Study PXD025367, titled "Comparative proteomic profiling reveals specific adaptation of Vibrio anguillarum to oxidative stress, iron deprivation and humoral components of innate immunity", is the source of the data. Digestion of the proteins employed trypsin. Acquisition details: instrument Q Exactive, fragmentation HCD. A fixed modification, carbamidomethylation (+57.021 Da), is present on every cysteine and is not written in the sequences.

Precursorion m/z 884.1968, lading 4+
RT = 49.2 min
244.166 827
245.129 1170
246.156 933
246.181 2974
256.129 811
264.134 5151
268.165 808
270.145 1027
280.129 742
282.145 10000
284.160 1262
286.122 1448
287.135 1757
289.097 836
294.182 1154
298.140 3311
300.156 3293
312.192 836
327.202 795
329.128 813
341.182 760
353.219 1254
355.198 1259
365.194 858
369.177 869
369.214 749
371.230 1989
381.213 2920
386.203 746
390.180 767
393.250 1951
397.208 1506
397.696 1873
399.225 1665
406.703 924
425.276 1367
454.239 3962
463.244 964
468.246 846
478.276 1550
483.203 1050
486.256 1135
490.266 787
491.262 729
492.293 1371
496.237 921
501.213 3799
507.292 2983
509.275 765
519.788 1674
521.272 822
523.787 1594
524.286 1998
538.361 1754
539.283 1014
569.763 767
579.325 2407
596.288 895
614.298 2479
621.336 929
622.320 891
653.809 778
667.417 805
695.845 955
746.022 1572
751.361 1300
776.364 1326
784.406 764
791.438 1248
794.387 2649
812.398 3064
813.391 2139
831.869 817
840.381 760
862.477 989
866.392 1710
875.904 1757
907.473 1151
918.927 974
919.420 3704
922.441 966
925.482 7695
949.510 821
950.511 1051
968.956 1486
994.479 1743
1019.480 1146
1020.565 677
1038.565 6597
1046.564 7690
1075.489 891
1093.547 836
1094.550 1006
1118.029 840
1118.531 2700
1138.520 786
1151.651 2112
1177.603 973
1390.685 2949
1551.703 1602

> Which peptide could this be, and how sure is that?
1. IPGMSQPTILLFPTTVSAQ(deam)CPAEVKDEDNFVK, probability 0.98

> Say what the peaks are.
internal PTT-H2O 282.145, b9 925.482, b10 1038.565, internal PGMSQ 501.213, y16++ 919.420, internal PAE 298.140, internal PTT 300.156, b8 812.398, y4 507.292, y2 246.181, y12 1390.685, y20++ 1118.531, b8-H2O 794.387, b6 614.298, b11 1151.651, y3 393.250, y15++ 875.904, internal PTILL 538.361, y8 994.479, y7 866.392, internal PTTV 399.225, y20+++ 746.022, internal PAEV 397.208, y17++ 968.956, internal PGM 286.122, internal PTIL 425.276, y6 751.361, internal PTI-H2O 294.182, b9-H2O 907.473, y18++ 1019.480, internal PTTVS 486.256, y9 iso1 1094.550, y12++ 695.845, b6-H2O 596.288, y5 622.320, y9+++ 365.194, internal PTI 312.192, y9 1093.547, y14-NH3++ 831.869, internal CPA 329.128, b3 268.165, y4-NH3 490.266, a8 784.406, y14++ 840.381, internal PAE-H2O 280.129, b10-H2O 1020.565

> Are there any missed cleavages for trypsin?
1, C-terminal to K25.

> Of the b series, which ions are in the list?
b3, b6, b8, b9, b10 and b11.